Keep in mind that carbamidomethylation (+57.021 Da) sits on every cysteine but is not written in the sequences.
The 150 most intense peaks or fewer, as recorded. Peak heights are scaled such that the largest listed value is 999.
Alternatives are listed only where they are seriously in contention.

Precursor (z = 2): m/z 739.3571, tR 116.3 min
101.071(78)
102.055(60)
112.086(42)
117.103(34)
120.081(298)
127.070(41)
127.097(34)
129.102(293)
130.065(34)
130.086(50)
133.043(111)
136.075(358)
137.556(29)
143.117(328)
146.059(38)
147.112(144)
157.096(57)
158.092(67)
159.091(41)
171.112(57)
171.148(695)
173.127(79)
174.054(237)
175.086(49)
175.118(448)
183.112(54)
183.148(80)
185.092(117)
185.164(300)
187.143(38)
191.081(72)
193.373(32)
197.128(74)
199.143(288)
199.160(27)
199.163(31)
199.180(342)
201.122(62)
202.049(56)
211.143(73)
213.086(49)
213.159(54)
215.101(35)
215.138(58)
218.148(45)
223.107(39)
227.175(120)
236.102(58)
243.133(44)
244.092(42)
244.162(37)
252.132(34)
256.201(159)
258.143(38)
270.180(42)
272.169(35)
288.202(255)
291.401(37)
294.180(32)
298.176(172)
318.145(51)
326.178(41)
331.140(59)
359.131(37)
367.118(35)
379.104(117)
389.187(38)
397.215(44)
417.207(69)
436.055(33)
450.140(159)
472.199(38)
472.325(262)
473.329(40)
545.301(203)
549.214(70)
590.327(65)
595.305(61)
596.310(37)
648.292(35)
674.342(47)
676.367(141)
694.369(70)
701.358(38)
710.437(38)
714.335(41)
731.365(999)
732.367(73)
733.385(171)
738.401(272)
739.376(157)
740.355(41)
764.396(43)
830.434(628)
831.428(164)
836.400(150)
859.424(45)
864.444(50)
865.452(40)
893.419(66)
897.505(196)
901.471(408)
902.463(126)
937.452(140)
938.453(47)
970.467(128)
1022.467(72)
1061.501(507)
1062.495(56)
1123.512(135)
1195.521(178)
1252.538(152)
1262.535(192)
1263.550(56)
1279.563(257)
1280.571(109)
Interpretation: VVW[Dioxidation]CAVGEQELR (prob. 0.90)
Modifications: dioxidation on W3
Formula: C63H100N18O21S
Intensity explained: 41%
From protein: Lactotransferrin (LTF, P02788)
Residues the ladder does not order: Q9-E10
Peak identities: 731.365 y6 | 171.148 a2 | 830.434 y7 | 1061.501 y9 | 175.118 y1 | 901.471 y8 | 199.143 b2 | 1279.563 y10 | 288.202 y2 | 545.301 y4 | 1262.535 y10-NH3 | 450.140 int. W[Dioxidation]CA | 133.043 immonium C(cam) | 1280.571 y10 isotope | 101.071 immonium Q | 732.367 y6 isotope | 549.214 int. VW[Dioxidation]CA | 158.092 y1-NH3 | 102.055 immonium E | 331.140 int. CAV | 1062.495 y9 isotope | 674.342 y5 | 112.086 immonium R-NH3 | 714.335 y6-NH3 | 159.091 immonium W

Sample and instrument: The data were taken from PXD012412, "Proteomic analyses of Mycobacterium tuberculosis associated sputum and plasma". Species in the dataset: Mycobacterium tuberculosis and Homo sapiens. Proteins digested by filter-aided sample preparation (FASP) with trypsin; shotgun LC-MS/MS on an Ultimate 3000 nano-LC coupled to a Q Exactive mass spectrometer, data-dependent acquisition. Recorded for this sample: extract: FASP tryptic digest. enzyme=trypsin. The instrument was Q Exactive, and the fragmentation method was HCD.